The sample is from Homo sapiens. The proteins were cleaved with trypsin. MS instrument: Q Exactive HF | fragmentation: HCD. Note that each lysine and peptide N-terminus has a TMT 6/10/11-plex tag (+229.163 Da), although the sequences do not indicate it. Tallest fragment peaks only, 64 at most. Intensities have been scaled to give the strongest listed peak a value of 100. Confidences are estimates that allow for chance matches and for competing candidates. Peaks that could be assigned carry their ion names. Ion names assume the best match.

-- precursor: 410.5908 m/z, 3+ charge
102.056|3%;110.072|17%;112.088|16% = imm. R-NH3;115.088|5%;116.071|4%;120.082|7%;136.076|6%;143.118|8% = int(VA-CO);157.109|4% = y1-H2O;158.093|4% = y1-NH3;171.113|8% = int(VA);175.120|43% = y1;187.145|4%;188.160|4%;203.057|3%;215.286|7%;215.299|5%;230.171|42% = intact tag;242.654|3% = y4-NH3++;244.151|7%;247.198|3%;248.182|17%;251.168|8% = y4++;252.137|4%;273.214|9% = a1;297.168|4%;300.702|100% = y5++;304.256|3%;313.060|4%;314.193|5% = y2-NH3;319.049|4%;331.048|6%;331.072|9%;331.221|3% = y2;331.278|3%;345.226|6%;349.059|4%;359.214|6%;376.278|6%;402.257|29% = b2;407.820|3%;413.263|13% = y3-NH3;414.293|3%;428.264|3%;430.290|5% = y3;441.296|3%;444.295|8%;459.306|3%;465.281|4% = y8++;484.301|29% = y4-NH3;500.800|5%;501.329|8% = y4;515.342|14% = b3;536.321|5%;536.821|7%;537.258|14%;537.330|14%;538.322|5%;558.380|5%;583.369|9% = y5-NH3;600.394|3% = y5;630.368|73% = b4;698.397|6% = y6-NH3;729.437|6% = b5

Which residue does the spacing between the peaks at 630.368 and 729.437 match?
Subtraction gives 99.069, which matches the residue mass of valine (V) (99.068).

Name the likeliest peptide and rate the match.
ATLDVAVRR
Conf.: firm, 99%

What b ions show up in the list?
b2, b3, b4 and b5.

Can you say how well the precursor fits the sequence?
Using the theoretical m/z of 410.5891, one obtains an error of +4.1 ppm.

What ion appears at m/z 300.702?
Peak at m/z 300.702, assigned y5++: the last 5 residues (VAVRR), charge 2+.

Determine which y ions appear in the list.
y1, y2, y3, y4, y5 and y8.